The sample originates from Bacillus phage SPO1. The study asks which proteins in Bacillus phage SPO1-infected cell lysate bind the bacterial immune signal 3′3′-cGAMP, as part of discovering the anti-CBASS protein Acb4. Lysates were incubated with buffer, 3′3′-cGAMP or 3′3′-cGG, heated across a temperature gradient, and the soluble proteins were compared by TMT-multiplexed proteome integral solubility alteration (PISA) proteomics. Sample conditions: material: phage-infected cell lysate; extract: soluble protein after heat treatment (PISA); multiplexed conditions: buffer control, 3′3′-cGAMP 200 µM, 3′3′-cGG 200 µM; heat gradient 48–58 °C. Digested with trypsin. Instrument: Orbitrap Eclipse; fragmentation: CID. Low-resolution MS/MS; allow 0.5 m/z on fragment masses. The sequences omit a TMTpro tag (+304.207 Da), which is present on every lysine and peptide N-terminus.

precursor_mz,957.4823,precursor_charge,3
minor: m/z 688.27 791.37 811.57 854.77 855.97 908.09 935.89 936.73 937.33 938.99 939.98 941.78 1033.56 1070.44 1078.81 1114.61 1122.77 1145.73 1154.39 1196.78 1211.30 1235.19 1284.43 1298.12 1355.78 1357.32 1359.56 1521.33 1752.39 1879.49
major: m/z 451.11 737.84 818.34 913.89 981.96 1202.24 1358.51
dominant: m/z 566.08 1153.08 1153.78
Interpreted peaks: 451.11 -> y1 +K, 818.34 -> y11 2+, 1153.78 -> y17 2+, 1202.24 -> y18 2+ +P, 791.37 -> b4, 939.98 -> b14 2+
Best match: YPIISIEDGLDENDW[+31.9898]EGHK
Confidence: 25%
Measured neutral mass: 2869.425 Da